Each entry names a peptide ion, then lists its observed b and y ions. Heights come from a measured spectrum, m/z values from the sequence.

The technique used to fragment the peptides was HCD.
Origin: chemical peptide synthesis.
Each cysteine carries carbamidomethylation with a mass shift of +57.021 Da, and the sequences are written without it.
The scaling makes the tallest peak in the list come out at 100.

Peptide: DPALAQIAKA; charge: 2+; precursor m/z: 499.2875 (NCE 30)
213.087,43 <b2+>
218.150,27 <y2+>
284.124,100 <b3+>
289.187,19 <y3+>
397.208,22 <b4+>
402.271,13 <y4+>
441.774,31 <y9++>
468.245,13 <b5+>
530.330,20 <y5+>
596.304,13 <b6+>
601.367,83 <y6+>
709.388,7 <b7+>
714.451,48 <y7+>
780.425,9 <b8+>
785.488,39 <y8+>

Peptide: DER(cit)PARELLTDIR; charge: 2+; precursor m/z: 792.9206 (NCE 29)
175.119,5 <y1+>
245.077,1 <b2+>
288.203,100 <y2+>
592.343,3 <y10++>
670.886,9 <y11++>
735.407,20 <y12++>
859.488,1 <y7+>
1182.611,3 <b10+>
1297.638,36 <b11+>

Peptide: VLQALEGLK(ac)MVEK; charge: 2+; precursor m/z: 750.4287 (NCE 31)
147.113,8 <y1+>
213.160,33 <b2+>
276.155,10 <y2+>
341.218,64 <b3+>
375.224,5 <y3+>
412.255,31 <b4+>
506.264,36 <y4+>
676.370,41 <y5+>
789.454,9 <y6+>
846.475,100 <y7+>
975.518,86 <y8+>
1088.602,66 <y9+>
1159.639,75 <y10+>
1287.698,17 <y11+>

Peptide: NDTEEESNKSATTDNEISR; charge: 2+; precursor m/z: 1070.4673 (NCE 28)
175.119,5 <y1+>
230.077,4 <b2+>
262.151,7 <y2+>
331.125,4 <b3+>
375.235,13 <y3+>
460.167,11 <b4+>
504.278,4 <y4+>
589.210,15 <b5+>
618.321,62 <y5+>
711.845,4 <y13++>
718.253,20 <b6+>
733.348,15 <y6+>
776.366,11 <y14++>
805.285,5 <b7+>
834.395,15 <y7+>
840.887,27 <y15++>
905.409,15 <y16++>
919.328,4 <b8+>
935.443,31 <y8+>
955.932,100 <y17++>
1006.480,38 <y9+>
1013.446,15 <y18++>
1047.422,12 <b9+>
1093.512,79 <y10+>
1134.455,14 <b10+>
1205.492,7 <b11+>
1221.607,15 <y11+>
1335.650,13 <y12+>
1422.682,17 <y13+>
1522.614,17 <b14+>

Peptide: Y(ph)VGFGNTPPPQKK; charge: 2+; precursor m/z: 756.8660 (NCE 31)
147.113,8 <y1+>
275.208,7 <y2+>
343.105,21 <b2+>
400.127,23 <b3+>
403.266,1 <y3+>
483.772,4 <y9++>
500.319,19 <y4+>
547.195,4 <b4+>
557.306,10 <y10++>
585.817,64 <y11++>
597.372,28 <y5+>
604.217,4 <b5+>
635.351,7 <y12++>
694.425,100 <y6+>
718.260,5 <b6+>
795.472,13 <y7+>
819.307,13 <b7+>
909.515,8 <y8+>
916.360,1 <b8+>
966.537,42 <y9+>
1113.605,6 <y10+>
1170.627,23 <y11+>

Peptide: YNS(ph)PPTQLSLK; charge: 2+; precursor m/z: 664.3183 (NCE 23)
147.113,8 <y1+>
260.197,6 <y2+>
278.114,55 <b2+>
347.229,25 <y3+>
442.266,16 <y8++>
445.112,63 <b3+>
460.313,10 <y4+>
525.765,4 <y9++>
582.787,9 <y10++>
588.372,4 <y5+>
689.419,6 <y6+>
786.472,19 <y7+>
883.525,100 <y8+>
981.408,5 <b8+>
1050.523,36 <y9+>
1164.566,4 <y10+>

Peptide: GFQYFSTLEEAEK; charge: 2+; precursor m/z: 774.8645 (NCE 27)
147.113,8 <y1+>
205.097,45 <b2+>
276.155,5 <y2+>
333.156,93 <b3+>
347.193,15 <y3+>
476.235,19 <y4+>
496.219,28 <b4+>
527.259,3 <y9++>
605.278,28 <y5+>
643.287,12 <b5+>
672.820,8 <y11++>
718.362,21 <y6+>
730.320,3 <b6+>
819.409,32 <y7+>
906.441,100 <y8+>
1053.510,98 <y9+>
1216.573,85 <y10+>
1344.632,8 <y11+>